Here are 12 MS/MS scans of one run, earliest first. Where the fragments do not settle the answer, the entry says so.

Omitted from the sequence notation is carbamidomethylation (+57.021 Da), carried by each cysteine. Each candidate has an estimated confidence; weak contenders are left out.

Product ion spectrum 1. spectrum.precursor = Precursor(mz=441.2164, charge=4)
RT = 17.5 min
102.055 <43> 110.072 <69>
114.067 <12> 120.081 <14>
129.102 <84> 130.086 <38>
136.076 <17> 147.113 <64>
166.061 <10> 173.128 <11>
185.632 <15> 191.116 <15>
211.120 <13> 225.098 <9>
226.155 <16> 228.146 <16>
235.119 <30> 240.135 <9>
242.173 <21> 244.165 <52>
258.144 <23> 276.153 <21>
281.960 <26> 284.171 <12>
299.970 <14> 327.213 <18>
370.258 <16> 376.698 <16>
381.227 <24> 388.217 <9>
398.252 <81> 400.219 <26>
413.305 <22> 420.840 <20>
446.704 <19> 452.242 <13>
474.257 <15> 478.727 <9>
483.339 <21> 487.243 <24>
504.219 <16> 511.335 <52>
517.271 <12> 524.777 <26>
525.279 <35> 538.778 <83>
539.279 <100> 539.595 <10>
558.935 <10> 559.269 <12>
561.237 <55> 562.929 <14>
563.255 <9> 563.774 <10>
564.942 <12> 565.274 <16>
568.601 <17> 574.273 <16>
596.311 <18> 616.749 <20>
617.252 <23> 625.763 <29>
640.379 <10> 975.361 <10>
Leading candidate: no peptide assigned

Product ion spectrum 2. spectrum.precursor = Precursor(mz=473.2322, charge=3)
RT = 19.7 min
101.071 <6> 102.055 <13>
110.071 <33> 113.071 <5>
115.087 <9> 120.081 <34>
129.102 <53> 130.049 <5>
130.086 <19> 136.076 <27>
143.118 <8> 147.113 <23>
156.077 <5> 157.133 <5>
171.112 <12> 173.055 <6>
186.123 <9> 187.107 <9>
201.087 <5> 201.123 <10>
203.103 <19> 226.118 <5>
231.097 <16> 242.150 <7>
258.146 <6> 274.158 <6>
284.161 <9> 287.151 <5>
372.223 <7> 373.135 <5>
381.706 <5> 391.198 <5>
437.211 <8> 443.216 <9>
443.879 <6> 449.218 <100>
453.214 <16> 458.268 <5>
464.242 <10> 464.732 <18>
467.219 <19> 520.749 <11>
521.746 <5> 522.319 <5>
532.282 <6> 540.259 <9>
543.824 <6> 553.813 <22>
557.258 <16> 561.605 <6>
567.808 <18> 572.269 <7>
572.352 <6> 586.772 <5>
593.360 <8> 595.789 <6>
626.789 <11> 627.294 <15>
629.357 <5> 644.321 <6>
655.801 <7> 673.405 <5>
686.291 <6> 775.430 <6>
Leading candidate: unassigned

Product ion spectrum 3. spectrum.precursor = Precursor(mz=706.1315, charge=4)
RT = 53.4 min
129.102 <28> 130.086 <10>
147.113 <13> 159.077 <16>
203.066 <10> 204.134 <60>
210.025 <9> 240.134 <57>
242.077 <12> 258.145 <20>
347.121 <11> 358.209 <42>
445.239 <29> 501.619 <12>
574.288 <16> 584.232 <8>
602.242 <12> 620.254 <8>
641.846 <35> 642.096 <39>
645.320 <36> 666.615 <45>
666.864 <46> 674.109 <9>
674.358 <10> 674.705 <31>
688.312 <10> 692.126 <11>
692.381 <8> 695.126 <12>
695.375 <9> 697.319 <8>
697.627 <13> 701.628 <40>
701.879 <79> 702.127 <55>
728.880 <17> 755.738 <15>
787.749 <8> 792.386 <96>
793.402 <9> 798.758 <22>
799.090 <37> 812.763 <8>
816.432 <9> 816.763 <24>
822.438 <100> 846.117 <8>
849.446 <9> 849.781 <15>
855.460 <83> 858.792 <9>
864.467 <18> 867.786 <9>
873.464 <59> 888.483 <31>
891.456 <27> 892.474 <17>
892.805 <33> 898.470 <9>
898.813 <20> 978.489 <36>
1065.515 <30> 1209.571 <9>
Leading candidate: GTVVAEKDRPHEGTRPVRAVFVSEGK
Conf.: 0.90
Fragment annotation:
147.113,y1
204.134,y2
501.619,y14 3+
674.705,y18 3+
755.738,y20 3+
798.758,y21 3+
822.438,y22 3+
855.460,y23 3+
641.846,y23 4+
888.483,y24 3+
666.615,y24 4+
159.077,b2
258.145,b3
873.464,b24 3+
892.474,b25 3+
129.102,y1-H2O
130.086,y1-NH3
240.134,b3-H2O
701.628,p-H2O 4+
701.879,p-NH3 4+
642.096,y23 4+ iso1
666.864,y24 4+ iso1
702.127,p-NH3 4+ iso1
799.090,y21 3+ iso1
892.805,b25 3+ iso1
Another precursor seems to contribute: DSGSSSVFAESPGGK (2+), giving b2 203.066, b4 347.121, y4 358.209, y5 445.239, b7 620.254, y7 645.320, y8 792.386, y9 891.456, y10 978.489, y11 1065.515, y13 1209.571

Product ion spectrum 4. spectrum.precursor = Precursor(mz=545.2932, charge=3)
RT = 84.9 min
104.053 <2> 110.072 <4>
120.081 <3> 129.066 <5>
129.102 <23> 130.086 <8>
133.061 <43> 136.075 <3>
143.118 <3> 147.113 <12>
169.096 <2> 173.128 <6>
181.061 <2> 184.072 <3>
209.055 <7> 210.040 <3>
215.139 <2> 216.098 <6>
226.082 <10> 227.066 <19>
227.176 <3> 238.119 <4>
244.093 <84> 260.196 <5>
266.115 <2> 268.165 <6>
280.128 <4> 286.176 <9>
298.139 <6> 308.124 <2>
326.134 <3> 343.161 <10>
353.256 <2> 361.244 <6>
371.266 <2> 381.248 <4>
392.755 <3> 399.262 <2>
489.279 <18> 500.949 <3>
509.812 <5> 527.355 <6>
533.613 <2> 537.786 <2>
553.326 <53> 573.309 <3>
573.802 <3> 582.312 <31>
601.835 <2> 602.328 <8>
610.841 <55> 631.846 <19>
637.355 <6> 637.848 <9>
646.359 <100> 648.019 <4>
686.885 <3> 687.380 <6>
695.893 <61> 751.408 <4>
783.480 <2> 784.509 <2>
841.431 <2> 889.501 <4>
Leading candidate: none found

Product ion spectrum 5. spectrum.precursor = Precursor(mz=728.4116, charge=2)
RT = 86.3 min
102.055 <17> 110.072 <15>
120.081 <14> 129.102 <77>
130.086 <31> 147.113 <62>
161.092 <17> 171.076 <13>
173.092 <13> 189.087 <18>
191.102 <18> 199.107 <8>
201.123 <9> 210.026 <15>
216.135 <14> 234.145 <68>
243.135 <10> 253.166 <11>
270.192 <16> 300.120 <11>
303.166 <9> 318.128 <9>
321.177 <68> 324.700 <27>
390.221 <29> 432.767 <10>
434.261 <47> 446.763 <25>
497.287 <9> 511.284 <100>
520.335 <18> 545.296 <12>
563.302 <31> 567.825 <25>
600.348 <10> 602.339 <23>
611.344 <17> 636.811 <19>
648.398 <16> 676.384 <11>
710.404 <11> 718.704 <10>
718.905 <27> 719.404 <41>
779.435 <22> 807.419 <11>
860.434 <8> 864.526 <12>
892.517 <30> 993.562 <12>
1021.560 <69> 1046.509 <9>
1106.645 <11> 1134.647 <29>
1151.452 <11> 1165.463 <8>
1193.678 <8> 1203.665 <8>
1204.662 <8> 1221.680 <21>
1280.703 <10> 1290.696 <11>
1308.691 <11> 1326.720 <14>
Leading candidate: LRLHQMIELSSK picked at isotope +1
Conf.: 0.90
Fragment annotation:
147.113,y1
234.145,y2
321.177,y3
434.261,y4
563.302,y5
676.384,y6
270.192,b2
520.335,b4
648.398,b5
779.435,b6
390.221,b6 2+
892.517,b7
446.763,b7 2+
1021.560,b8
511.284,b8 2+
1134.647,b9
567.825,b9 2+
1221.680,b10
611.344,b10 2+
129.102,y1-H2O
130.086,y1-NH3
216.135,y2-H2O
303.166,y3-H2O
545.296,y5-H2O
253.166,b2-NH3
1203.665,b10-H2O
602.339,b10-H2O 2+
1290.696,b11-H2O
864.526,a7
993.562,a8
1106.645,a9
1193.678,a10
718.905,p-H2O 2+
719.404,p-NH3 2+
201.123,int LS
243.135,int IE
102.055,imm E
110.072,imm H
1204.662,b10-H2O iso1

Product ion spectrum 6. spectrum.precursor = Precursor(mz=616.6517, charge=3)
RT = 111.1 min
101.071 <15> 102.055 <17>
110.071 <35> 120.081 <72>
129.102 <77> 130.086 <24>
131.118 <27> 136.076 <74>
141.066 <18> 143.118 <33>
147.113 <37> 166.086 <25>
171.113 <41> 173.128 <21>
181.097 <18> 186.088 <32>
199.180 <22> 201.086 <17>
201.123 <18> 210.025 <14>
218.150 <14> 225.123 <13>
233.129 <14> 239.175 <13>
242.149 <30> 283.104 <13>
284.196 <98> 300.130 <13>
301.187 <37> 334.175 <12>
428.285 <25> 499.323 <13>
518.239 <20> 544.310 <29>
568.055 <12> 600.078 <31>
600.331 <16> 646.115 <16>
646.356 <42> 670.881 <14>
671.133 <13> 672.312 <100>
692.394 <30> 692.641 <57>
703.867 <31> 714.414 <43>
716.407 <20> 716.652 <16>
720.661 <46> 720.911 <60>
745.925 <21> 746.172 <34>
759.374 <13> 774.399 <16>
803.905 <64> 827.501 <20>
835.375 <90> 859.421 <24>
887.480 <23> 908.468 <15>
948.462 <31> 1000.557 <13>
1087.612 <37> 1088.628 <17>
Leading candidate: GGAENGQFPYLGEVKPGK
Conf.: 0.85
Fragment annotation:
147.113,y1
301.187,y3
714.414,y7
827.501,y8
1087.612,y10
544.310,y10 2+
186.088,b3
129.102,y1-H2O
130.086,y1-NH3
300.130,int NGQ
334.175,int YLG
101.071,imm Q
102.055,imm E
120.081,imm F
136.076,imm Y

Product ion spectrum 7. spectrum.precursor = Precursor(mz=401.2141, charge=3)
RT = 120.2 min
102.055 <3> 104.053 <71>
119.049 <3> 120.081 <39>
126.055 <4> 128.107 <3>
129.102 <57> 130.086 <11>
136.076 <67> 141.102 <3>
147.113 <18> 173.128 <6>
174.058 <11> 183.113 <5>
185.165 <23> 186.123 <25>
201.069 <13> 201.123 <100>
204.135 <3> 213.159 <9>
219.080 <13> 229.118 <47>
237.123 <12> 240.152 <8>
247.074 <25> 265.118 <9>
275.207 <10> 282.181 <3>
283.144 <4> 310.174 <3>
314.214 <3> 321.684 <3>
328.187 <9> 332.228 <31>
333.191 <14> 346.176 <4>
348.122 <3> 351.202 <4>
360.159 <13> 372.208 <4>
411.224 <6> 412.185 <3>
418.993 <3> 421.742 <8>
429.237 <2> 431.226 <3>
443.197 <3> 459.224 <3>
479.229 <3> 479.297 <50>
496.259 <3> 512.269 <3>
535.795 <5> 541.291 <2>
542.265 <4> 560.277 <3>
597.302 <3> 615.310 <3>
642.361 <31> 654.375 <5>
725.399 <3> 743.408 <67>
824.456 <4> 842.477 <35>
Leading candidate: not identified

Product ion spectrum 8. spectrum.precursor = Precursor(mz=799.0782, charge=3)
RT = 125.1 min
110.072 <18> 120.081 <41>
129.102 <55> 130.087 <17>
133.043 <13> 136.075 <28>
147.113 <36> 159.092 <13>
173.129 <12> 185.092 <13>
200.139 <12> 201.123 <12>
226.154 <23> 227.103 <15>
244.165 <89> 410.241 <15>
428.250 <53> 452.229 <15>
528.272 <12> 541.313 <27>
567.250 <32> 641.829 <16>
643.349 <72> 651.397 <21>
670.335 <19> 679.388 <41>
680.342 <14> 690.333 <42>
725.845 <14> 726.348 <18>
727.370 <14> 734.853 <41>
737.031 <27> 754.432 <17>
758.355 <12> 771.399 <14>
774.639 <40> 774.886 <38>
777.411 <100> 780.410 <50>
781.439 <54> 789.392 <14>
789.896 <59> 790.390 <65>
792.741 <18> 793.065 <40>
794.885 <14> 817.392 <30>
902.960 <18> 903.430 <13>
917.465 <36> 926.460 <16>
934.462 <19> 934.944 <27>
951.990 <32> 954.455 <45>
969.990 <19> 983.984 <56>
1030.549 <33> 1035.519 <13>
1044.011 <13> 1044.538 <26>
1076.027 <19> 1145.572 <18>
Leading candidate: unidentified

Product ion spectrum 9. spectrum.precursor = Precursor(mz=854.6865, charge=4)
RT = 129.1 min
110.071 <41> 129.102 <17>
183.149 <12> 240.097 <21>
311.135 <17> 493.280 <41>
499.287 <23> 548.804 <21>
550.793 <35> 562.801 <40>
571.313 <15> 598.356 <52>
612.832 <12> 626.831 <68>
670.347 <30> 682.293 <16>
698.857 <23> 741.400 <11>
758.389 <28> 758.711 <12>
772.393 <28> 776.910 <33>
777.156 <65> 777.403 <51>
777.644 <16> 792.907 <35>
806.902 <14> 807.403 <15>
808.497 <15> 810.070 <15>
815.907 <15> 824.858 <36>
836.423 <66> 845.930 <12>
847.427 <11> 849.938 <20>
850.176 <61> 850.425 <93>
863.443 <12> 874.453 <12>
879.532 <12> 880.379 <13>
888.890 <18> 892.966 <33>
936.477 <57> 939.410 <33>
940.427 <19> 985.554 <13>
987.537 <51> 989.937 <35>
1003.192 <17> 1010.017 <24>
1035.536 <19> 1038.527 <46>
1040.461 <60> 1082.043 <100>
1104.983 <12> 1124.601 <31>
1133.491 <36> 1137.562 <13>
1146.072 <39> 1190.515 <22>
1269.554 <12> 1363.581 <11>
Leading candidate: none found

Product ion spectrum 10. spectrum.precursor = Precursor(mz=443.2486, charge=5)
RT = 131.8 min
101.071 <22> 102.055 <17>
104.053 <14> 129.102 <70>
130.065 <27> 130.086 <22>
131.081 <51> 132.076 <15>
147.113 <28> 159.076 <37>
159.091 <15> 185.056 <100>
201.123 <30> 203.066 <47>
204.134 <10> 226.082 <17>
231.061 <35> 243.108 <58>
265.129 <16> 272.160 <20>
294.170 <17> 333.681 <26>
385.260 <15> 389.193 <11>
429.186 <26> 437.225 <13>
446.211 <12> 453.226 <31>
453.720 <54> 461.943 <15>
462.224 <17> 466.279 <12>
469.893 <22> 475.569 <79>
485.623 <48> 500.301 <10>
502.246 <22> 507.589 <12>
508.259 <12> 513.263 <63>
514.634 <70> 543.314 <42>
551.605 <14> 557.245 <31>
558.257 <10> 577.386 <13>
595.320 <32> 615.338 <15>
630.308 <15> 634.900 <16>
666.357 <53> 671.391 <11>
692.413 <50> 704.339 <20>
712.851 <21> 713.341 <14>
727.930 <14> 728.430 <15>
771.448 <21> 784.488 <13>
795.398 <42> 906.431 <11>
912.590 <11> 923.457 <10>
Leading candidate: no reliable match

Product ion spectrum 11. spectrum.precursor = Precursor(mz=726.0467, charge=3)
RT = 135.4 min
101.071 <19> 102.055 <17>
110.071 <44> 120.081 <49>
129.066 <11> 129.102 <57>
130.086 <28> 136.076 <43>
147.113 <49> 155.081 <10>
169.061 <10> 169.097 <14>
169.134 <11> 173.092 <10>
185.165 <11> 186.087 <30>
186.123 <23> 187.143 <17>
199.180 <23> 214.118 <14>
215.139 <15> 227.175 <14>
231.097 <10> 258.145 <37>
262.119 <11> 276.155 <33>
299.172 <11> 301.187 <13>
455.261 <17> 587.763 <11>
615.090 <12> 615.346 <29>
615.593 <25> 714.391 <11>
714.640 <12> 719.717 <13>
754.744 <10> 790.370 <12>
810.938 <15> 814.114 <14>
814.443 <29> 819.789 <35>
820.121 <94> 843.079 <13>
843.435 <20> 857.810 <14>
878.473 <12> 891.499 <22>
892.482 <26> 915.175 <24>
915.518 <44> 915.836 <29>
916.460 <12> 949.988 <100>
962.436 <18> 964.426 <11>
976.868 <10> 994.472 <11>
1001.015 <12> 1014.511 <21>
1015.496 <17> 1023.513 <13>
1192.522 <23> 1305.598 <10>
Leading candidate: unknown

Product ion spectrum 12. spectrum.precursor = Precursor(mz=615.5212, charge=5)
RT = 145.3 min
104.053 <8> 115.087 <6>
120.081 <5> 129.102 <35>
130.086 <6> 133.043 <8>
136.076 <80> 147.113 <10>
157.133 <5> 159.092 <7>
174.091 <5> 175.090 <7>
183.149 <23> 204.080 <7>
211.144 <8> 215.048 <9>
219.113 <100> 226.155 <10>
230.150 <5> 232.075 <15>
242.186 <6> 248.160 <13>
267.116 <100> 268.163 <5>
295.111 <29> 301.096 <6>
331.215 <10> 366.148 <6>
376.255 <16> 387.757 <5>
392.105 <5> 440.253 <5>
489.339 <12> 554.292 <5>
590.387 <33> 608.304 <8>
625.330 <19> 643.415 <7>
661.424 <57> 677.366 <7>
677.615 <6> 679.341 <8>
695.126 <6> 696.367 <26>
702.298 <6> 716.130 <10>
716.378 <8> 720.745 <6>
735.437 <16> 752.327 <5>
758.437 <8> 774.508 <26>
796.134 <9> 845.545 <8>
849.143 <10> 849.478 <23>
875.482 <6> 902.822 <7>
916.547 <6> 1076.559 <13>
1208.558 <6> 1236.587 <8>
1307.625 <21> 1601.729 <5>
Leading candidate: no peptide assigned

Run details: Sample origin: Homo sapiens. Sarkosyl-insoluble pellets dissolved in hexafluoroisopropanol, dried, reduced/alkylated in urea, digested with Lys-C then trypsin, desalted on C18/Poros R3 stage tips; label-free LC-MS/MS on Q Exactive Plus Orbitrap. Sample conditions: material: brain; extract: sarkosyl-insoluble fraction; clinical group: Parkinson's disease; method: label-free LC-MS/MS, Q Exactive Plus. Protein digestion was performed with trypsin. The experiment used HCD for fragmentation.